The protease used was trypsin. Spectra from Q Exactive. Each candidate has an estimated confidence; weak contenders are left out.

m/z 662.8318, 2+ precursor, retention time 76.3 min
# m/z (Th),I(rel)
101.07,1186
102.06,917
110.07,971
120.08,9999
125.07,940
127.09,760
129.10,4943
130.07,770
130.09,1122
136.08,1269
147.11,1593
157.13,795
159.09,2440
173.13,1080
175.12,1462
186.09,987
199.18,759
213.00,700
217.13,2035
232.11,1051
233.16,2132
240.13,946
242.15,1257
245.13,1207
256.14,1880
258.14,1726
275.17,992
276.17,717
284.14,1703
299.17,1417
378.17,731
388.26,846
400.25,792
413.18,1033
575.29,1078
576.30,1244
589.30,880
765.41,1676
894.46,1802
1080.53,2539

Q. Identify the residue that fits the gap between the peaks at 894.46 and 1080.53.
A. Measured gap 186.07 versus residue mass 186.08: a match to tryptophan (W).

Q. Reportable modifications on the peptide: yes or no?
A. Negative.

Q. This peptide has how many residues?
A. Residue count: 10.

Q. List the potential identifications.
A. FPWETFEIQK (firm)

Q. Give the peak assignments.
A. y1 = 147.11, y2 = 275.17, y3 = 388.26, y6 = 765.41, y7 = 894.46, y8 = 1080.53, y9++ = 589.30, b2 = 245.13, y1-H2O = 129.10, y1-NH3 = 130.09, y2-NH3 = 258.14, a2 = 217.13, internal IQ = 242.15, internal PW-CO = 256.14, internal PW = 284.14, internal ETF = 378.17, internal PWE = 413.18, immonium Q = 101.07, immonium E = 102.06, immonium F = 120.08, immonium W = 159.09

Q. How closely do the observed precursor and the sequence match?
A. Against the calculated m/z of 662.8322, the error is -0.7 ppm.

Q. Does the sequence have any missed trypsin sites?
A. Zero missed sites.